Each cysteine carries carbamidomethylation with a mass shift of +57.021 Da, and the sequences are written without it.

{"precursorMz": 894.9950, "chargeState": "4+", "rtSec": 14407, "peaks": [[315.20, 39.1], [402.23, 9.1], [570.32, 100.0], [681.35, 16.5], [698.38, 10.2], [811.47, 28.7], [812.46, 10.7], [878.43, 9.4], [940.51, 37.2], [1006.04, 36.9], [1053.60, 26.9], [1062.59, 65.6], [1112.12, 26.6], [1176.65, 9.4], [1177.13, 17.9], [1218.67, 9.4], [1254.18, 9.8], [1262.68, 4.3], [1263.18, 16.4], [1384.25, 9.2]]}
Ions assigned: 315.20 is y3, 402.23 is y4, 698.38 is y7, 811.47 is y8, 940.51 is y9, 1053.60 is y10, 570.32 is b5, 1006.04 is b18 2+, 1062.59 is b19 2+, 1112.12 is b20 2+, 1176.65 is b21 2+, 1262.68 is b23 2+, 681.35 is y7-NH3, 1218.67 is b22-NH3 2+, 1254.18 is b23-NH3 2+
Proposed sequence: IDLEVAPHTLIPRPDTELLVETALELQPASPAK
Match confidence: 0.75
Other candidates: LDLEVAPHTLIPRPDTELLVETALELQPASPAK, probability 0.10
Measured neutral mass: 3575.951 Da

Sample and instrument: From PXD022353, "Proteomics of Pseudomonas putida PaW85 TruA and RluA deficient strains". This one is from Pseudomonas putida KT2440. The sample: strain: PaW85 (KT2440 isogenic); material: whole cells; genotype: truA deletion; medium: M9 glucose + casamino acids; time: mid-log phase. Enzyme used for proteolysis: trypsin. These spectra were measured on LTQ Orbitrap XL.